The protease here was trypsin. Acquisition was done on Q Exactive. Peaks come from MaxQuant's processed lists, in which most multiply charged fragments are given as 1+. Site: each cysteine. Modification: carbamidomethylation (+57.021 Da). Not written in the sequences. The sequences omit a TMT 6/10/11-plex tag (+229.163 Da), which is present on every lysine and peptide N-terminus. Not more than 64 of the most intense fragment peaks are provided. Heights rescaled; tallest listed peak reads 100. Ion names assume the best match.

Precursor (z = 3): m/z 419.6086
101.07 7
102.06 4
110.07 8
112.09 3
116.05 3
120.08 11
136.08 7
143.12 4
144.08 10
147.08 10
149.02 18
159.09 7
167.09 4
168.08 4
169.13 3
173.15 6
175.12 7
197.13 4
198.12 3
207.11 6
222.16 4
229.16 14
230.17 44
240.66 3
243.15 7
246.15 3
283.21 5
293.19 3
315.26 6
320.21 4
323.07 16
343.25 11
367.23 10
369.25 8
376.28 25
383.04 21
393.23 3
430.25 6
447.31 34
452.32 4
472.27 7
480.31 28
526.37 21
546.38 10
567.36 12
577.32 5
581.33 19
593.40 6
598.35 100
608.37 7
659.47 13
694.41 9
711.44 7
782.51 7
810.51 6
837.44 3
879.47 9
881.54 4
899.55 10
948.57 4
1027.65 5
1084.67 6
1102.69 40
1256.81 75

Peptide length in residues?
A total of 7 residues.

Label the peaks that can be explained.
112.09 is imm R-NH3, 230.17 is tag ion, 376.28 is y(1), 447.31 is y(2), 546.38 is y(3), 581.33 is b(3)-NH3, 598.35 is b(3), 659.47 is y(4), 694.41 is b(4)-NH3, 711.44 is b(4), 782.51 is a(5), 810.51 is b(5), 881.54 is b(6), 1256.81 is p

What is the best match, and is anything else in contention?
RPDLVAK
Est. probability: 0.95
Other candidates: nothing close

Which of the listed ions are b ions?
b3, b4, b5 and b6.

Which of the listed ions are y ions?
y1, y2, y3 and y4.

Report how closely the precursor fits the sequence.
The mass error is +1.7 ppm, as the calculated m/z is 419.6079.

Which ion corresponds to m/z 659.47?
m/z 659.47 is identified as y(4), representing the last 4 residues (LVAK), charge 1+.